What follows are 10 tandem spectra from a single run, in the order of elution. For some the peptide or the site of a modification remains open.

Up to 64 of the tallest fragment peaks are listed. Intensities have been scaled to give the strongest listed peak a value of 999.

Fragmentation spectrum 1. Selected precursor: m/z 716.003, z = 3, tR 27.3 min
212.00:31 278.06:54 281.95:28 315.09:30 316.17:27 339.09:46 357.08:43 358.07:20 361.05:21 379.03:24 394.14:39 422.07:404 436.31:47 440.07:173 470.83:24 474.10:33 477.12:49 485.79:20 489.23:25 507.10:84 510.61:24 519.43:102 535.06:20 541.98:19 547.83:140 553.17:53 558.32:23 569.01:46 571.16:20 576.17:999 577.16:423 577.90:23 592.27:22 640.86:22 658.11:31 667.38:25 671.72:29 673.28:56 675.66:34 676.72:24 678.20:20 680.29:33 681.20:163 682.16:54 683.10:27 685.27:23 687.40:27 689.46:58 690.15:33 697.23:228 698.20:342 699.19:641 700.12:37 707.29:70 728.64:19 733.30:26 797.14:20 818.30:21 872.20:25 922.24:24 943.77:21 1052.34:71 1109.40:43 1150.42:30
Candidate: GAP(+15.99)GPDGNNGAQGPP(+15.99)GPQGVQGGK, 30% / GAP(+15.99)GPDGNNGAQGPPGP(+15.99)QGVQGGK, 5%
The fragments leave the site open.
Matched peaks, taking the likeliest candidate:
212.00 31 none
278.06 54 none
281.95 28 none
315.09 30 none
316.17 27 none
339.09 46 none
357.08 43 none
358.07 20 none
361.05 21 none
379.03 24 none
394.14 39 none
422.07 404 none
436.31 47 none
440.07 173 none
470.83 24 none
474.10 33 none
477.12 49 none
485.79 20 none
489.23 25 none
507.10 84 none
510.61 24 none
519.43 102 y11++
535.06 20 none
541.98 19 none
547.83 140 y12++
553.17 53 none
558.32 23 none
569.01 46 none
571.16 20 none
576.17 999 none
577.16 423 none
577.90 23 none
592.27 22 none
640.86 22 none
658.11 31 none
667.38 25 none
671.72 29 none
673.28 56 y7
675.66 34 none
676.72 24 none
678.20 20 none
680.29 33 none
681.20 163 none
682.16 54 none
683.10 27 none
685.27 23 none
687.40 27 none
689.46 58 none
690.15 33 none
697.23 228 none
698.20 342 none
699.19 641 none
700.12 37 none
707.29 70 none
728.64 19 none
733.30 26 none
797.14 20 none
818.30 21 y18++
872.20 25 none
922.24 24 none
943.77 21 none
1052.34 71 b12
1109.40 43 b13
1150.42 30 none

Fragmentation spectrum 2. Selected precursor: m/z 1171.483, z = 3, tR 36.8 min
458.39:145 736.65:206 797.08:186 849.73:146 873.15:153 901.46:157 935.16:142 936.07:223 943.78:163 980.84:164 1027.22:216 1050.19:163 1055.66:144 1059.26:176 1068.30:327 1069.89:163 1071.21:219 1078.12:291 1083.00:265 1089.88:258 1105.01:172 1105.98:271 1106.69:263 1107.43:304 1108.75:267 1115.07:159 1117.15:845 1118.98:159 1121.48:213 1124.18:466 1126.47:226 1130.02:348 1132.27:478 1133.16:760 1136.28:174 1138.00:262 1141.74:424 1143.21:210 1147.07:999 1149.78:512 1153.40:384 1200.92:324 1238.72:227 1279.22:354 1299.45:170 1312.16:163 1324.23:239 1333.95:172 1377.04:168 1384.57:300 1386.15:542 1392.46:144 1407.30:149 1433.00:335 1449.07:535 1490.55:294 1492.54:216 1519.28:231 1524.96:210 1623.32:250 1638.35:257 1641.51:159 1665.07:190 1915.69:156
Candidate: SANSSSDTVSVDHDSSGNQGATEPMDTETQEDGR picked at isotope +1, 55%
Matched peaks:
458.39 145 none
736.65 206 none
797.08 186 none
849.73 146 none
873.15 153 none
901.46 157 none
935.16 142 y8
936.07 223 none
943.78 163 none
980.84 164 none
1027.22 216 none
1050.19 163 y9
1055.66 144 y20++
1059.26 176 none
1068.30 327 none
1069.89 163 none
1071.21 219 none
1078.12 291 none
1083.00 265 none
1089.88 258 none
1105.01 172 none
1105.98 271 none
1106.69 263 none
1107.43 304 none
1108.75 267 none
1115.07 159 none
1117.15 845 b23++
1118.98 159 none
1121.48 213 none
1124.18 466 none
1126.47 226 none
1130.02 348 none
1132.27 478 none
1133.16 760 none
1136.28 174 none
1138.00 262 none
1141.74 424 none
1143.21 210 none
1147.07 999 none
1149.78 512 none
1153.40 384 none
1200.92 324 none
1238.72 227 none
1279.22 354 none
1299.45 170 none
1312.16 163 none
1324.23 239 none
1333.95 172 none
1377.04 168 none
1384.57 300 b14-H2O
1386.15 542 none
1392.46 144 none
1407.30 149 none
1433.00 335 none
1449.07 535 none
1490.55 294 y13-H2O
1492.54 216 none
1519.28 231 none
1524.96 210 none
1623.32 250 none
1638.35 257 none
1641.51 159 none
1665.07 190 none
1915.69 156 none

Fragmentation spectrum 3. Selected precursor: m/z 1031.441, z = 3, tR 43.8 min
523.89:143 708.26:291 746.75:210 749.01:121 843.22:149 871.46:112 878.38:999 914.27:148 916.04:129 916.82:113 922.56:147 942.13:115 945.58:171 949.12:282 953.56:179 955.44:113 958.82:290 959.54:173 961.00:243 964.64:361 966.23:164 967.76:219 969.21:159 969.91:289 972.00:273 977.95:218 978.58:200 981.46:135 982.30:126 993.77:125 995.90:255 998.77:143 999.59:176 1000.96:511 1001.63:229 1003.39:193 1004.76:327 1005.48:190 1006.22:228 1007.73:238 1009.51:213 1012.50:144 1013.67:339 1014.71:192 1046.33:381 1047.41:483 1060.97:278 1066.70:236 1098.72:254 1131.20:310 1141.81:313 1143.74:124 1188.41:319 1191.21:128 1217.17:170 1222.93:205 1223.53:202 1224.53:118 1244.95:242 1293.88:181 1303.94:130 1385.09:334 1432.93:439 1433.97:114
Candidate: QVC(+57.02)TDINEC(+57.02)ETGQHNC(+57.02)VPNSVC(+57.02)VNTR picked at isotope +1, 25% / QVC(+57.02)TDINEC(+57.02)ETGQHN(+0.98)C(+57.02)VPNSVC(+57.02)VNTR, 10% / QVC(+57.02)TDINEC(+57.02)ETGQHNC(+57.02)VPNSVC(+57.02)VN(+0.98)TR, 10% / QVC(+57.02)TDINEC(+57.02)ETGQ(+0.98)HNC(+57.02)VPNSVC(+57.02)VNTR, 5%
Matched peaks, taking the likeliest candidate:
523.89 143 y9++
708.26 291 none
746.75 210 none
749.01 121 none
843.22 149 y14++
871.46 112 y15++
878.38 999 none
914.27 148 none
916.04 129 none
916.82 113 none
922.56 147 none
942.13 115 none
945.58 171 none
949.12 282 none
953.56 179 none
955.44 113 none
958.82 290 none
959.54 173 none
961.00 243 none
964.64 361 none
966.23 164 none
967.76 219 none
969.21 159 none
969.91 289 none
972.00 273 none
977.95 218 none
978.58 200 none
981.46 135 none
982.30 126 none
993.77 125 none
995.90 255 none
998.77 143 none
999.59 176 none
1000.96 511 none
1001.63 229 none
1003.39 193 none
1004.76 327 none
1005.48 190 none
1006.22 228 none
1007.73 238 none
1009.51 213 none
1012.50 144 none
1013.67 339 none
1014.71 192 none
1046.33 381 y9
1047.41 483 none
1060.97 278 none
1066.70 236 y18++
1098.72 254 none
1131.20 310 y19++
1141.81 313 none
1143.74 124 none
1188.41 319 y20++
1191.21 128 none
1217.17 170 none
1222.93 205 none
1223.53 202 none
1224.53 118 none
1244.95 242 y21++
1293.88 181 none
1303.94 130 none
1385.09 334 none
1432.93 439 y24++
1433.97 114 none

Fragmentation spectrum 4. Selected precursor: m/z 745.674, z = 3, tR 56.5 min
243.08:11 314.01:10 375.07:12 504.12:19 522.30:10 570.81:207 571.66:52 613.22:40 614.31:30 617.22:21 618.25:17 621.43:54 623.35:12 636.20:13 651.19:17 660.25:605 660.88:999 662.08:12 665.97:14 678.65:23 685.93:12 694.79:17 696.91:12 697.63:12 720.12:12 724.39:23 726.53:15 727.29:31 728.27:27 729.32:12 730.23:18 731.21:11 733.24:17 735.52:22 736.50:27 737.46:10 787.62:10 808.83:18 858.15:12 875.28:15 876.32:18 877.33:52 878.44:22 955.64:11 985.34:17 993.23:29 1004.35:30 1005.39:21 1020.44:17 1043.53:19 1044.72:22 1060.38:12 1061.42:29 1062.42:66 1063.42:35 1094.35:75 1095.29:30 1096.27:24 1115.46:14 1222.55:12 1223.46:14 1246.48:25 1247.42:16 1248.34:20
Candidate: AAGEEC(+57.02)PMFTPPGGETVEQVK picked at isotope +1, 80%
Matched peaks:
243.08 11 none
314.01 10 none
375.07 12 none
504.12 19 none
522.30 10 none
570.81 207 y11++
571.66 52 none
613.22 40 none
614.31 30 none
617.22 21 none
618.25 17 none
621.43 54 y12++
623.35 12 none
636.20 13 none
651.19 17 none
660.25 605 none
660.88 999 none
662.08 12 none
665.97 14 none
678.65 23 none
685.93 12 none
694.79 17 none
696.91 12 none
697.63 12 none
720.12 12 none
724.39 23 none
726.53 15 none
727.29 31 none
728.27 27 none
729.32 12 none
730.23 18 none
731.21 11 none
733.24 17 none
735.52 22 none
736.50 27 none
737.46 10 none
787.62 10 none
808.83 18 none
858.15 12 none
875.28 15 none
876.32 18 none
877.33 52 none
878.44 22 none
955.64 11 none
985.34 17 none
993.23 29 b9
1004.35 30 none
1005.39 21 none
1020.44 17 none
1043.53 19 none
1044.72 22 b20++
1060.38 12 none
1061.42 29 none
1062.42 66 none
1063.42 35 none
1094.35 75 b10
1095.29 30 b10 isotope
1096.27 24 none
1115.46 14 none
1222.55 12 none
1223.46 14 none
1246.48 25 none
1247.42 16 none
1248.34 20 none

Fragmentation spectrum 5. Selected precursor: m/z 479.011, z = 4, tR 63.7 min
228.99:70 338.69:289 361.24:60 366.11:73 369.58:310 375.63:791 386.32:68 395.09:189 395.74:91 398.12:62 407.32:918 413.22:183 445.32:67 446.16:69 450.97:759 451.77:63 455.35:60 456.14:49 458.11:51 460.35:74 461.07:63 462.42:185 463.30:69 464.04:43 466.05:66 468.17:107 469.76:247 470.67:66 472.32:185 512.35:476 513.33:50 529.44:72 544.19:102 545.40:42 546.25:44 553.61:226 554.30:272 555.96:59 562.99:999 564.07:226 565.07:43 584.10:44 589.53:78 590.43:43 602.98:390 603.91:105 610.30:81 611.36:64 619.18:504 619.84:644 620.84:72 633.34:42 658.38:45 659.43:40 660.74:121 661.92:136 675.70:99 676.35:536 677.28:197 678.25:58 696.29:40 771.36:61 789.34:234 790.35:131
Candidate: KN(+0.98)GGLGHMNITLLSDITK, 65% / KNGGLGHMN(+0.98)ITLLSDITK, 25%
The fragments leave the site open.
Matched peaks, taking the likeliest candidate:
228.99 70 none
338.69 289 y6++
361.24 60 y3
366.11 73 none
369.58 310 none
375.63 791 b11+++
386.32 68 none
395.09 189 y7++
395.74 91 none
398.12 62 none
407.32 918 none
413.22 183 b12+++
445.32 67 none
446.16 69 none
450.97 759 b13+++
451.77 63 none
455.35 60 none
456.14 49 none
458.11 51 none
460.35 74 none
461.07 63 none
462.42 185 none
463.30 69 none
464.04 43 none
466.05 66 none
468.17 107 none
469.76 247 none
470.67 66 none
472.32 185 none
512.35 476 b10++
513.33 50 none
529.44 72 none
544.19 102 none
545.40 42 none
546.25 44 none
553.61 226 none
554.30 272 none
555.96 59 none
562.99 999 b11++ or y5
564.07 226 none
565.07 43 none
584.10 44 none
589.53 78 none
590.43 43 none
602.98 390 none
603.91 105 none
610.30 81 b12-H2O++
611.36 64 none
619.18 504 b12++
619.84 644 none
620.84 72 none
633.34 42 none
658.38 45 none
659.43 40 none
660.74 121 none
661.92 136 none
675.70 99 b13++
676.35 536 y6
677.28 197 y6 isotope
678.25 58 none
696.29 40 none
771.36 61 y7-H2O
789.34 234 y7
790.35 131 y7 isotope

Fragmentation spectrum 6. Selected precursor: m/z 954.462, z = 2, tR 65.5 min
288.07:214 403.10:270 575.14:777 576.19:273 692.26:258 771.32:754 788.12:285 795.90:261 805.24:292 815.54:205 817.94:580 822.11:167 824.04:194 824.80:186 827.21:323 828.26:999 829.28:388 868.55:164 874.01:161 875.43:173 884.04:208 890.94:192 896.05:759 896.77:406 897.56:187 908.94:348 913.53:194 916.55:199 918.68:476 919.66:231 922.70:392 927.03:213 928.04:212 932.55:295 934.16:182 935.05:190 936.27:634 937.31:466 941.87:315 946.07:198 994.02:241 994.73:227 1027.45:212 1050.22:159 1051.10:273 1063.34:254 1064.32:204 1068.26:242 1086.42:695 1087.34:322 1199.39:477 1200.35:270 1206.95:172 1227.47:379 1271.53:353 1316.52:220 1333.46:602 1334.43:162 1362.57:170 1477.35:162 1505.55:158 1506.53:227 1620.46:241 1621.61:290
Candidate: FLGNNYLEEGPVGN(+0.98)DIR, 95%
Calculated mass: 1906.9061 Da; Intensity explained: 43%
Matched peaks:
288.07 214 y2
403.10 270 y3
575.14 777 y5
576.19 273 y5 isotope
692.26 258 b6-NH3
771.32 754 y7
788.12 285 none
795.90 261 y14++
805.24 292 b7-NH3
815.54 205 none
817.94 580 none
822.11 167 none
824.04 194 none
824.80 186 none
827.21 323 none
828.26 999 y8
829.28 388 y8 isotope
868.55 164 none
874.01 161 none
875.43 173 none
884.04 208 none
890.94 192 none
896.05 759 none
896.77 406 none
897.56 187 none
908.94 348 none
913.53 194 none
916.55 199 none
918.68 476 none
919.66 231 none
922.70 392 none
927.03 213 none
928.04 212 none
932.55 295 none
934.16 182 none
935.05 190 none
936.27 634 none
937.31 466 none
941.87 315 none
946.07 198 none
994.02 241 none
994.73 227 none
1027.45 212 none
1050.22 159 none
1051.10 273 none
1063.34 254 b9-NH3
1064.32 204 b9-NH3 isotope
1068.26 242 none
1086.42 695 y10
1087.34 322 y10 isotope
1199.39 477 y11
1200.35 270 y11 isotope
1206.95 172 none
1227.47 379 none
1271.53 353 none
1316.52 220 b12-NH3
1333.46 602 b12
1334.43 162 b12 isotope
1362.57 170 y12
1477.35 162 none
1505.55 158 b14
1506.53 227 none
1620.46 241 b15
1621.61 290 b15 isotope

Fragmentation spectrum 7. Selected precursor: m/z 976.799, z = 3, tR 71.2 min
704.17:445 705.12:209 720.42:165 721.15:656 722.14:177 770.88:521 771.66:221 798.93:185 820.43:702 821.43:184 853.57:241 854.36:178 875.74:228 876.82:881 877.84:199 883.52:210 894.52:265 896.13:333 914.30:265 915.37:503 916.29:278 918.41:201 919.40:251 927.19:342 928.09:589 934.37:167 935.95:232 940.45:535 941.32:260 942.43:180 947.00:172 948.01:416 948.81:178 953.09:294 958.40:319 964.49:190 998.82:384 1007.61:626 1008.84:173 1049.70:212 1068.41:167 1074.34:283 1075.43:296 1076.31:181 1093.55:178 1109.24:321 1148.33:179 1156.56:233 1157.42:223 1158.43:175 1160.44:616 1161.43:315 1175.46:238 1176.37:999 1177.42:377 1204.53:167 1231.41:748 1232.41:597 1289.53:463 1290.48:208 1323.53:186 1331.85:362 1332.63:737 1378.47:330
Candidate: AGHPFMWN(+0.98)QHLGYVLTC(+57.02)PSN(+0.98)LGTGLR, 55% / AGHPFMWNQ(+0.98)HLGYVLTC(+57.02)PSN(+0.98)LGTGLR, 25%
The fragments leave the site open.
Matched peaks, taking the likeliest candidate:
704.17 445 none
705.12 209 none
720.42 165 none
721.15 656 none
722.14 177 none
770.88 521 b13++
771.66 221 none
798.93 185 none
820.43 702 b14++
821.43 184 none
853.57 241 none
854.36 178 none
875.74 228 none
876.82 881 b15++
877.84 199 none
883.52 210 none
894.52 265 none
896.13 333 none
914.30 265 none
915.37 503 y9
916.29 278 y9 isotope
918.41 201 none
919.40 251 none
927.19 342 b16++
928.09 589 none
934.37 167 y24+++
935.95 232 none
940.45 535 none
941.32 260 none
942.43 180 none
947.00 172 none
948.01 416 none
948.81 178 none
953.09 294 none
958.40 319 none
964.49 190 none
998.82 384 none
1007.61 626 b17++
1008.84 173 none
1049.70 212 none
1068.41 167 none
1074.34 283 none
1075.43 296 y10
1076.31 181 y10 isotope
1093.55 178 none
1109.24 321 none
1148.33 179 none
1156.56 233 none
1157.42 223 none
1158.43 175 none
1160.44 616 none
1161.43 315 none
1175.46 238 none
1176.37 999 y11
1177.42 377 y11 isotope
1204.53 167 none
1231.41 748 none
1232.41 597 none
1289.53 463 y12
1290.48 208 y12 isotope
1323.53 186 none
1331.85 362 none
1332.63 737 y23++
1378.47 330 none

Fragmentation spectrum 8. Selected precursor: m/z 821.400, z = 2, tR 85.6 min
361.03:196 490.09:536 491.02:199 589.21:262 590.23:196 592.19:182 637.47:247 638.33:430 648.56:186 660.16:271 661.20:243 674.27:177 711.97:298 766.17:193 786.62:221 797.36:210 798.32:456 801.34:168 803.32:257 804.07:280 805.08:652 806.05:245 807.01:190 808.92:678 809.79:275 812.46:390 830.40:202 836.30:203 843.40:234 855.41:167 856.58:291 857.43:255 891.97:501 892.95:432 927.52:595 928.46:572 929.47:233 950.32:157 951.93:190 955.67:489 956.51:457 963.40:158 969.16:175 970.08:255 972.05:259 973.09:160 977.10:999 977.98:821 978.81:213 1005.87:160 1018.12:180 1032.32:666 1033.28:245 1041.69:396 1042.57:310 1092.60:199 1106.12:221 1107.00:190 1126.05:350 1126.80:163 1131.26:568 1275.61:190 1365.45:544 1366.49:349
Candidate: LYSFVCYYLDDLK, 65%
Matched peaks:
361.03 196 none
490.09 536 y4
491.02 199 y4 isotope
589.21 262 none
590.23 196 none
592.19 182 b5-H2O
637.47 247 none
638.33 430 none
648.56 186 none
660.16 271 none
661.20 243 none
674.27 177 none
711.97 298 none
766.17 193 y6
786.62 221 none
797.36 210 none
798.32 456 none
801.34 168 none
803.32 257 none
804.07 280 none
805.08 652 none
806.05 245 none
807.01 190 none
808.92 678 none
809.79 275 none
812.46 390 precursor-H2O++
830.40 202 none
836.30 203 none
843.40 234 none
855.41 167 none
856.58 291 none
857.43 255 none
891.97 501 none
892.95 432 none
927.52 595 none
928.46 572 none
929.47 233 none
950.32 157 none
951.93 190 none
955.67 489 none
956.51 457 none
963.40 158 none
969.16 175 none
970.08 255 none
972.05 259 none
973.09 160 none
977.10 999 none
977.98 821 none
978.81 213 none
1005.87 160 none
1018.12 180 none
1032.32 666 y8
1033.28 245 y8 isotope
1041.69 396 none
1042.57 310 none
1092.60 199 none
1106.12 221 none
1107.00 190 none
1126.05 350 none
1126.80 163 none
1131.26 568 y9
1275.61 190 none
1365.45 544 y11
1366.49 349 y11 isotope

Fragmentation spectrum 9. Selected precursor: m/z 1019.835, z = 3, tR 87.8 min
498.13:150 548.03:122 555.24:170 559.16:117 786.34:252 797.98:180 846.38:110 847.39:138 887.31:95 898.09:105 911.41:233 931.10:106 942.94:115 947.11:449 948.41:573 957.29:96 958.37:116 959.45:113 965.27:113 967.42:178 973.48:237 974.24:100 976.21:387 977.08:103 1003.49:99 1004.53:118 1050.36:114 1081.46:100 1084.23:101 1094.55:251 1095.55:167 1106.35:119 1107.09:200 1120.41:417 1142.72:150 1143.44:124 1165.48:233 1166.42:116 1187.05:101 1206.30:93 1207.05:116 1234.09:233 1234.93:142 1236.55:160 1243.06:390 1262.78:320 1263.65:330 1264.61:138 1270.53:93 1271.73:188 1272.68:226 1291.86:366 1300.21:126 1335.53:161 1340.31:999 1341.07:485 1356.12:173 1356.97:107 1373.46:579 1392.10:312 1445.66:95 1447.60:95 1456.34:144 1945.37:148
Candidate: LAQPVWRPPEFEEELADCTAELGETVK, 90%
Calculated mass: 3056.4801 Da; Intensity explained: 30%
Matched peaks:
498.13 150 none
548.03 122 none
555.24 170 none
559.16 117 none
786.34 252 none
797.98 180 none
846.38 110 y8
847.39 138 none
887.31 95 none
898.09 105 none
911.41 233 b15++
931.10 106 none
942.94 115 none
947.11 449 b16++
948.41 573 b8
957.29 96 none
958.37 116 none
959.45 113 none
965.27 113 none
967.42 178 none
973.48 237 none
974.24 100 none
976.21 387 none
977.08 103 none
1003.49 99 none
1004.53 118 b17++
1050.36 114 y10
1081.46 100 none
1084.23 101 none
1094.55 251 none
1095.55 167 none
1106.35 119 b19++
1107.09 200 none
1120.41 417 none
1142.72 150 none
1143.44 124 none
1165.48 233 y11
1166.42 116 y11 isotope
1187.05 101 none
1206.30 93 none
1207.05 116 b21++
1234.09 233 none
1234.93 142 none
1236.55 160 y12
1243.06 390 none
1262.78 320 b22++
1263.65 330 none
1264.61 138 none
1270.53 93 none
1271.73 188 none
1272.68 226 none
1291.86 366 b23++
1300.21 126 none
1335.53 161 none
1340.31 999 none
1341.07 485 none
1356.12 173 b24++
1356.97 107 none
1373.46 579 y24++
1392.10 312 none
1445.66 95 none
1447.60 95 none
1456.34 144 b26++
1945.37 148 none

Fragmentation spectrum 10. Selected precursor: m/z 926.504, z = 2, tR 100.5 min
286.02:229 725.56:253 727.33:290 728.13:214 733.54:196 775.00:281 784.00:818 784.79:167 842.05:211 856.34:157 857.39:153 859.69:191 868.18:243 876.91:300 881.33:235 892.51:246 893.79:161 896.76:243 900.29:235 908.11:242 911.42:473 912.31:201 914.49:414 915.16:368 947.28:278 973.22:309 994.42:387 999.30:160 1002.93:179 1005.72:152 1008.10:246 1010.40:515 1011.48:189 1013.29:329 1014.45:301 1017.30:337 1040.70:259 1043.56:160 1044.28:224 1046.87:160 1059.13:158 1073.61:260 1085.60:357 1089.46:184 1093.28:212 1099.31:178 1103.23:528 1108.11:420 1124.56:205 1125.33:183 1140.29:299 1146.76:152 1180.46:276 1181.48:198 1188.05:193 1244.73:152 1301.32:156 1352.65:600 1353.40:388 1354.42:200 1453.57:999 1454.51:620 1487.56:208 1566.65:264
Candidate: VWITNGGLAN(+0.98)IFTVFAK, 75% / VWITN(+0.98)GGLANIFTVFAK, 10%
The fragments leave the site open.
Matched peaks, taking the likeliest candidate:
286.02 229 b2
725.56 253 none
727.33 290 y14++
728.13 214 none
733.54 196 none
775.00 281 none
784.00 818 y15++
784.79 167 none
842.05 211 none
856.34 157 none
857.39 153 none
859.69 191 none
868.18 243 none
876.91 300 y16++
881.33 235 none
892.51 246 none
893.79 161 none
896.76 243 none
900.29 235 none
908.11 242 none
911.42 473 none
912.31 201 none
914.49 414 none
915.16 368 none
947.28 278 none
973.22 309 none
994.42 387 none
999.30 160 none
1002.93 179 none
1005.72 152 none
1008.10 246 none
1010.40 515 none
1011.48 189 none
1013.29 329 none
1014.45 301 none
1017.30 337 none
1040.70 259 none
1043.56 160 none
1044.28 224 none
1046.87 160 none
1059.13 158 none
1073.61 260 none
1085.60 357 none
1089.46 184 none
1093.28 212 none
1099.31 178 none
1103.23 528 none
1108.11 420 none
1124.56 205 y10
1125.33 183 none
1140.29 299 b11
1146.76 152 none
1180.46 276 none
1181.48 198 none
1188.05 193 none
1244.73 152 none
1301.32 156 none
1352.65 600 y13
1353.40 388 none
1354.42 200 none
1453.57 999 y14
1454.51 620 y14 isotope
1487.56 208 b14
1566.65 264 y15

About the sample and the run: Proteins were cut into peptides with trypsin. The peptide ions were fragmented by CID. Low-resolution MS/MS; allow 0.5 m/z on fragment masses.